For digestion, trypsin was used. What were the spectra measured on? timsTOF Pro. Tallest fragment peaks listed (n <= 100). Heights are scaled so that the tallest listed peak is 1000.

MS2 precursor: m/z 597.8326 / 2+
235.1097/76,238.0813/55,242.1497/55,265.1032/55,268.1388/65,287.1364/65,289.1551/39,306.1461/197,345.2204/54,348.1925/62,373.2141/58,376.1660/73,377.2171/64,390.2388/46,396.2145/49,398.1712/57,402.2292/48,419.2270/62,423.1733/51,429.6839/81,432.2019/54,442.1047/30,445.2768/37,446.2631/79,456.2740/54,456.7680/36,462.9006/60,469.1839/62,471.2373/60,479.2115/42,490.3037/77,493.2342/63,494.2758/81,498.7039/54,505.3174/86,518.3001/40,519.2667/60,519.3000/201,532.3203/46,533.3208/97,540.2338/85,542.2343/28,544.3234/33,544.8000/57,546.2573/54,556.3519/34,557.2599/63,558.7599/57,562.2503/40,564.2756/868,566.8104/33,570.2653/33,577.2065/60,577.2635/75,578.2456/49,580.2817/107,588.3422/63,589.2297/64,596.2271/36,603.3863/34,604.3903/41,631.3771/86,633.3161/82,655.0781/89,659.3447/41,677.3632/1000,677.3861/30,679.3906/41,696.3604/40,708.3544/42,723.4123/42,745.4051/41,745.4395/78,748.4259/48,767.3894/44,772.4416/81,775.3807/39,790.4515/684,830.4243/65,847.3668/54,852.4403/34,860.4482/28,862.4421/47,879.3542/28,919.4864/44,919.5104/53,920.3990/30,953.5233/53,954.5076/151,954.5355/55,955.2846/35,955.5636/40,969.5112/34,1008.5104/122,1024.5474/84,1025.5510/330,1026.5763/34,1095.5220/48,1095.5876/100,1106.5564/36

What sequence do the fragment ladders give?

Charge 2+ and m/z 597.8326 put the neutral mass of the precursor at 1193.651 Da.

y ions, from the C-terminus, starting at water plus a proton (19.018):
y? 564.2756: +545.2578 = an unread stretch
y? 677.3632: +113.0876 = L/I
y? 790.4515: +113.0883 = L/I
y? 953.5233: +163.0718 = Y
y? 1024.5474: +71.0241 = A
y? 1095.5876: +71.0402 = A
MH+ minus the last y ion: 99.07 = V

We read the b series from the N-terminus, starting from a proton (1.007):
b? 242.1497: +241.1424 = a gap consistent with L/I + Q
b? 518.3001: +276.1504 = a gap consistent with L/I + Y
b? 631.3771: +113.0770 = L/I
Mass difference, last b ion to MH+ minus H2O: 545.27 = an unread stretch

So far the sequence reads VAAYLL(545.2578 Da), with masses in place of the unread parts. L is written for L/I.

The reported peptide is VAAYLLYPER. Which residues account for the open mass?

545.2578 = YPER (calculated 545.260)
Calculated mass 1193.644 Da; observed 1193.651 Da.

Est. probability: 99%
What each peak is: b3 242.1497; y2-NH3 287.1364; internal-AAY 306.1461; internal-AYL 348.1925; internal-YLL 390.2388; internal-AAYL 419.2270; a5 490.3037; b5 518.3001; y4-H2O 546.2573; y4 564.2756; a6 603.3863; b6 631.3771; y5-H2O 659.3447; y5 677.3632; y6-H2O 772.4416; y6 790.4515; y7 953.5233; y8 1024.5474; y9 1095.5876